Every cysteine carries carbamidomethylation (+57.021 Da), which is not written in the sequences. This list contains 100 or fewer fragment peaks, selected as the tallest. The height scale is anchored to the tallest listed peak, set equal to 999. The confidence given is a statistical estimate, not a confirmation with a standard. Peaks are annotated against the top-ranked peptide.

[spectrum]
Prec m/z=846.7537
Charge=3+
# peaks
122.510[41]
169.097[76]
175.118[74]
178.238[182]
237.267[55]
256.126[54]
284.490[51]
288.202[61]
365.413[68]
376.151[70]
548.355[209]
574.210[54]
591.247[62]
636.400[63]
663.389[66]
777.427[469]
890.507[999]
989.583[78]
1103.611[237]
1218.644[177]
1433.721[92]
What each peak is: y1 +R (175.118) | y2 +L (288.202) | y4 +FL (548.355) | y5 +D (663.389) | y6 +N (777.427) | y7 +L (890.507) | y8 +V (989.583) | y9 +N (1103.611) | y10 +D (1218.644) | y12 +NT (1433.721) | b2-H2O (169.097) | b3-H2O (256.126) | internal-PDY (376.151)
Proposed peptide: VSSPDYTNIQNTDNVLNDFLLR
Est. probability: 90%
Other contenders: none
Modifications: none | Formula: C110H172N30O39 | Calculated monoisotopic mass: 2537.2398 Da | Precursor error: -0.2 ppm | Intensity explained: 82% | Bonds covered: 10 of 21 | Residues whose order the peaks leave open: V1-Q10, N11-T12, F19-L20

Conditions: Organisms in this study: Spodoptera frugiperda and Trichoplusia ni. Experimental condition: strain: High Five; material: cells; extract: tryptic peptides, high pH reversed-phase prefractionated; method: MaxQuant Andromeda peak list, HCD FTMS. The digestion used trypsin. Fragment peaks have been charge-reduced to 1+ wherever their charge could be determined.